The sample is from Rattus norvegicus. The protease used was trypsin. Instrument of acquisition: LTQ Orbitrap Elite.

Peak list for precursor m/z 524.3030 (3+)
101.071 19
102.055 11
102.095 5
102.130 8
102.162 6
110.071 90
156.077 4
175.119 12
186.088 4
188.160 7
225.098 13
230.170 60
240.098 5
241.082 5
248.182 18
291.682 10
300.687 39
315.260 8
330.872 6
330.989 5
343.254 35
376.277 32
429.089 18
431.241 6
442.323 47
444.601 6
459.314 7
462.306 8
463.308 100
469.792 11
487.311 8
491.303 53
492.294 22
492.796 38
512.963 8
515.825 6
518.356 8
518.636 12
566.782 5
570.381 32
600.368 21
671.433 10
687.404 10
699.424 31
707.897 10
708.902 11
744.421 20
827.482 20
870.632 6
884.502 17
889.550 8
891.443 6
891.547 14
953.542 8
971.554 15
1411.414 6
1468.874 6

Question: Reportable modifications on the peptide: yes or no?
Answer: Yes. Modification entry: a TMT 6/10/11-plex tag on the N-terminus and a TMT 6/10/11-plex tag on K10.

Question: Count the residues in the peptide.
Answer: The peptide is 10 residues long.

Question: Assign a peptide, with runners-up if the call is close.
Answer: [+229.1629]-LVQEQGSHSK[+229.1629] (secure, 99%)

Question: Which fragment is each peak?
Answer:
101.071	Imm-Q
102.055	Imm-E
110.071	Imm-H
186.088	int(QG)
225.098	int(SH)
230.170	cleaved tag
291.682	y3-H2O++
300.687	y3++
315.260	a1
343.254	b1
376.277	y1
442.323	b2
463.308	y2
570.381	b3
600.368	y3
671.433	a4
687.404	y4
699.424	b4
744.421	y5
827.482	b5
884.502	b6

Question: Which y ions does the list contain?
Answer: y1, y2, y3, y4 and y5.

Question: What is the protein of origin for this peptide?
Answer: Myosin-10 (Myh10, Q9JLT0), residues 553 to 562 (shared; other genes: 1).

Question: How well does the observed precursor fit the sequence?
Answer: Using the theoretical m/z of 524.3033, one obtains an error of -0.6 ppm.